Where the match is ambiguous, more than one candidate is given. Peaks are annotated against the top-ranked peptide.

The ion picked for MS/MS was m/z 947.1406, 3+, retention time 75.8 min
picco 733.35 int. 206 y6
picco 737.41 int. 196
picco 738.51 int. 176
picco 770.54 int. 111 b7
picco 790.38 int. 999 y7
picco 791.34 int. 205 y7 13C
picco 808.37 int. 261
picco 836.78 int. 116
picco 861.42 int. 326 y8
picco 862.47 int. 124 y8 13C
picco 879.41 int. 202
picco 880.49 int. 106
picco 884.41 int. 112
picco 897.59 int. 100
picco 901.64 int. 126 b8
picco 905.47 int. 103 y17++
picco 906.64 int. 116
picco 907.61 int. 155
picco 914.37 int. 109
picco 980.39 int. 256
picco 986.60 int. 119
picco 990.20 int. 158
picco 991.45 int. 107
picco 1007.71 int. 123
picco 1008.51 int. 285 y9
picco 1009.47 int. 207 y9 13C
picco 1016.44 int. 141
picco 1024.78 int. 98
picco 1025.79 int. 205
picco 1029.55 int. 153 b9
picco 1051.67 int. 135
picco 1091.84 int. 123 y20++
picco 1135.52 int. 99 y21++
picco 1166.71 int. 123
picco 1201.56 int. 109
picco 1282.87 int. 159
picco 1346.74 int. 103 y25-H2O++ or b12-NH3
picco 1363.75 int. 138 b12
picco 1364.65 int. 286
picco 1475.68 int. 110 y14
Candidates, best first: {"QTIQVSLMQNGYPVISAFAGDQDVTR picked at isotope +1": "50%", "QTIQVSLMQN(+0.98)GYPVISAFAGDQDVTR": "30%"}
Observed mass: 2838.400 Da (M+1 peak)

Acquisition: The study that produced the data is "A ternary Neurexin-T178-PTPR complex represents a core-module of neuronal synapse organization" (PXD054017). The study's record names Mus musculus and Rattus norvegicus. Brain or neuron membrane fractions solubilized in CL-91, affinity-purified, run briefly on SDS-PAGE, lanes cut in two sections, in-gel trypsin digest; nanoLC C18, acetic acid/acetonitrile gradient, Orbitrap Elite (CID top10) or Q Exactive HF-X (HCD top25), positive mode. Conditions of this sample: material: brain membrane fraction; treatment: affinity purification with anti-NRX1-3; method: Orbitrap Elite, CID top10. The proteins had been digested by trypsin. For these spectra the fragmentation method was CID. Fragment m/z values are accurate only to about 0.5.